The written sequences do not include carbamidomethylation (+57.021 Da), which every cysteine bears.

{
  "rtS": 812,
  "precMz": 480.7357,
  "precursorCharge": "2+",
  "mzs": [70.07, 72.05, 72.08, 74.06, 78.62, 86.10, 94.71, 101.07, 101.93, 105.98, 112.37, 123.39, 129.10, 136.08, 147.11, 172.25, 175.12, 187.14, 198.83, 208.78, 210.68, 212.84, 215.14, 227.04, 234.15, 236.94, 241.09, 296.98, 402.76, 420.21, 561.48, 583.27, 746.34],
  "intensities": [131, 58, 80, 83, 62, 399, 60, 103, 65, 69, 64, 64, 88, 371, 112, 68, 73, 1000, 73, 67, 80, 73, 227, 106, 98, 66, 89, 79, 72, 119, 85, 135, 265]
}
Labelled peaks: y1 +K at 147.11, y2 +S at 234.15, y4 +GE at 420.21, y5 +Y at 583.27, y6 +Y at 746.34, b2 +TL at 215.14, y1-H2O at 129.10, a1 at 74.06, a2 at 187.14, Imm-L/I at 86.10, Imm-Y at 136.08
Peptide: TLYYGESK (high, 99%)
Mass error: -3.3 ppm | Measured neutral mass: 959.457 Da | Stretches of unproven order: T1-L2, G5-E6

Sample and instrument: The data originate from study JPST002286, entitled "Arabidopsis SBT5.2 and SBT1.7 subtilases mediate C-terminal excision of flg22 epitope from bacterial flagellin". Proteins were proteolysed with trypsin. The peptide ions were fragmented by HCD; the mass spectrometer was Q Exactive.